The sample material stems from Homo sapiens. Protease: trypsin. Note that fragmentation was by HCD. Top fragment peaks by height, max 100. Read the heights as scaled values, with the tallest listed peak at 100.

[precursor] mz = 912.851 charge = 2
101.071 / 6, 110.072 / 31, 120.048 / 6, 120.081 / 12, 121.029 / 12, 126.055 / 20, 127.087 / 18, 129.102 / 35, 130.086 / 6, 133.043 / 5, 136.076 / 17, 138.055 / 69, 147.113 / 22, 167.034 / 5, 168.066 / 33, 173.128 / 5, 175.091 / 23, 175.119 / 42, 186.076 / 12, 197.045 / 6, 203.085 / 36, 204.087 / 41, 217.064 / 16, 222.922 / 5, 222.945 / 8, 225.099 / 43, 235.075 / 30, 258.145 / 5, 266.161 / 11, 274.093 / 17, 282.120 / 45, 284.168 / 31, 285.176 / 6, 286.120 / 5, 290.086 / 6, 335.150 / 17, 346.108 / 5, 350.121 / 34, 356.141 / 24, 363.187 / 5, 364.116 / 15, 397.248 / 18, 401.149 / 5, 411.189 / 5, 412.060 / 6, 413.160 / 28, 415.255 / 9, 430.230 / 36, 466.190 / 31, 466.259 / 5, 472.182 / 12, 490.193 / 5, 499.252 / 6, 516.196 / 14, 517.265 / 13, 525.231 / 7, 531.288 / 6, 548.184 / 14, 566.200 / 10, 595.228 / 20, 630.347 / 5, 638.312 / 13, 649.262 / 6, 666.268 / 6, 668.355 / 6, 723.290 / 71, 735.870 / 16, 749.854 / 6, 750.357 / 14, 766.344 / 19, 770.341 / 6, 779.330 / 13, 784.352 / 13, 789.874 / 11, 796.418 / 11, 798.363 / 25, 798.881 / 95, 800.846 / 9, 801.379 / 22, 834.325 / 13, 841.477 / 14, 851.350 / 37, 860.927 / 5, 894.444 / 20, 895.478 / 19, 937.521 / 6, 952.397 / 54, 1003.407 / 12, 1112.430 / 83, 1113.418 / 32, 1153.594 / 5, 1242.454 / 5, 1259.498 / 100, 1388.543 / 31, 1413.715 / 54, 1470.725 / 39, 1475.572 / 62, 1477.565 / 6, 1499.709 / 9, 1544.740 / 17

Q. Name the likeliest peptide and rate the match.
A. AMM(ox)SEFC(cam)TQGAEMC(cam)R
Probability: 90%

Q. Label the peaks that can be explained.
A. 1259.498 y10; 1112.430 y9; 723.290 y6; 1475.572 y12; 952.397 y8; 175.119 y1; 851.350 y7; 203.085 b2; 350.121 b3; 1388.543 y11; 466.190 y3; 175.091 a2; 595.228 y4; 335.150 y2; 364.116 int. M(ox)SE; 548.184 b5-H2O; 834.325 y7-NH3; 120.081 immonium F; 566.200 b5; 666.268 y5; 649.262 b6-CH4SO; 101.071 immonium Q; 346.108 int. M(ox)SE-H2O; 133.043 immonium C(cam); 286.120 b3-CH4SO